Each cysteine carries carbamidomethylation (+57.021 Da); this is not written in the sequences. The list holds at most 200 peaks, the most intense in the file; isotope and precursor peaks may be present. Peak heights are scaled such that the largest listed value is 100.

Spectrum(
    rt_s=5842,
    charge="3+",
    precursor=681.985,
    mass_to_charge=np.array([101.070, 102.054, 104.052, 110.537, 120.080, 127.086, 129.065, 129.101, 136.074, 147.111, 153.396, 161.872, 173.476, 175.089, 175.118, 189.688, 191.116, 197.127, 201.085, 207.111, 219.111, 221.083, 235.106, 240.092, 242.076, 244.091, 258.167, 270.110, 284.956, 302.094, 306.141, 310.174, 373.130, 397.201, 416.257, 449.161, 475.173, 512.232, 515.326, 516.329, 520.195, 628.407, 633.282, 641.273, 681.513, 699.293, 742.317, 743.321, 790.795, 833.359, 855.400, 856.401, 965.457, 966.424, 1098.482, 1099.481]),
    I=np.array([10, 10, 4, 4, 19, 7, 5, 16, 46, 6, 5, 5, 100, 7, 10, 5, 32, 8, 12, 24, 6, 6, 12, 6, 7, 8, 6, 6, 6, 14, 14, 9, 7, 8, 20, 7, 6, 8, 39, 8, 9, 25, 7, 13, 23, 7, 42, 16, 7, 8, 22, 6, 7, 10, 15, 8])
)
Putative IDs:
- AFDDAIAELDQLTEDSYK (0.99)
Calculated monoisotopic mass: 2042.9320 Da
Bond coverage: 13 of 17
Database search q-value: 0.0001
Species: Labeo rohita
Fragment assignments: 101.07 = imm Q | 102.05 = imm E | 120.08 = imm F | 129.10 = y1-18 | 136.07 = imm Y | 147.11 = y1 | 191.12 = a2 | 201.09 = int AE | 219.11 = b2 | 244.09 = int DQ | 302.09 = int DDA | 306.14 = a3 | 310.17 = y2 | 397.20 = y3 | 449.16 = b4 | 512.23 = y4 | 520.20 = b5 | 633.28 = b6 | 641.27 = y5 | 742.32 = y6 | 743.32 = y6 M+1 | 833.36 = b8 | 855.40 = y7 | 856.40 = y7 M+1 | 965.46 = y8-18 | 966.42 = y8-17 | 1098.48 = y9 | 1099.48 = y9 M+1

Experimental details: The sample was prepared from Labeo rohita. Sample details: material: intestine tissue; treatment: vehicle (PBS injection); time: 48 hours post infection. Enzymatic digestion was performed using trypsin. Spectra were recorded on Orbitrap Fusion using HCD fragmentation.